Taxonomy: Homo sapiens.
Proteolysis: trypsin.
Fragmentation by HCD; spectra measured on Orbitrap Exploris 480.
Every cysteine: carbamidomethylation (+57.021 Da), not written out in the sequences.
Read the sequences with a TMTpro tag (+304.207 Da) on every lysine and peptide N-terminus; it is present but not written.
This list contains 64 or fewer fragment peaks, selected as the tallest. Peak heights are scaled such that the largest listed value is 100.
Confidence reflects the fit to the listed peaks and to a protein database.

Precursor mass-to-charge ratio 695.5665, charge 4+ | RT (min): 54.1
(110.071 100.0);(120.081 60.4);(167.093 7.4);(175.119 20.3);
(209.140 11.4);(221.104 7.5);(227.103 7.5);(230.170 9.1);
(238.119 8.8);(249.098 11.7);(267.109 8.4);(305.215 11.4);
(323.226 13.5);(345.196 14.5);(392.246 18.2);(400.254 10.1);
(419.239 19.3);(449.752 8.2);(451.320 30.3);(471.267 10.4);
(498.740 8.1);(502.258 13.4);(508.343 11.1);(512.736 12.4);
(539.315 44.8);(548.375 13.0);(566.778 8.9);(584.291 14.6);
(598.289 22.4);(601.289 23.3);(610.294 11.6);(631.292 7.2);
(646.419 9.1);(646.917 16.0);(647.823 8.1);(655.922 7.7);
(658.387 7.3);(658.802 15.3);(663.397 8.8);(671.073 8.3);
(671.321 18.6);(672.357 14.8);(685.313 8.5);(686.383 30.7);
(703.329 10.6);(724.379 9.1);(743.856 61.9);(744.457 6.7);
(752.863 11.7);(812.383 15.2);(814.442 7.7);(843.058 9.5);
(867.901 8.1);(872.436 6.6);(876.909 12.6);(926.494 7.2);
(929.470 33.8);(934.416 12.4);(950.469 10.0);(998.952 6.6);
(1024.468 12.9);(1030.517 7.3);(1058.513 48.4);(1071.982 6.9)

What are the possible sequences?
SFFQDEHVADS(+79.97)ENAENRPFR
ID confidence: 99%

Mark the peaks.
110.071 → immonium H
120.081 → immonium F
175.119 → y1
249.098 → EH-H2O internal
267.109 → EH internal
305.215 → tag ion
345.196 → y5 2+
392.246 → b1
419.239 → y3
502.258 → y8 2+
539.315 → b2
566.778 → y9 2+
598.289 → b7 2+
601.289 → y10-H3PO4 2+
647.823 → b8 2+
658.387 → a3
658.802 → y11-H3PO4 2+
671.073 → parent-H3PO4 4+
671.321 → parent-H3PO4 4+ isotope
672.357 → y5-NH3
686.383 → b3
743.856 → y13-H3PO4 2+
812.383 → y14-H3PO4 2+
814.442 → b4
872.436 → y7-NH3
876.909 → y15-H3PO4 2+
929.470 → b5
934.416 → y16-H3PO4 2+
1030.517 → a6
1058.513 → b6
1071.982 → y18-H3PO4 2+

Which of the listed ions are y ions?
y1, y3, y5, y8 and y9.

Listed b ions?
b1, b2, b3, b4, b5, b6, b7 and b8.

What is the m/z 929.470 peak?
The annotation at m/z 929.470 is b5, which stands for the first 5 residues (SFFQD), charge 1+.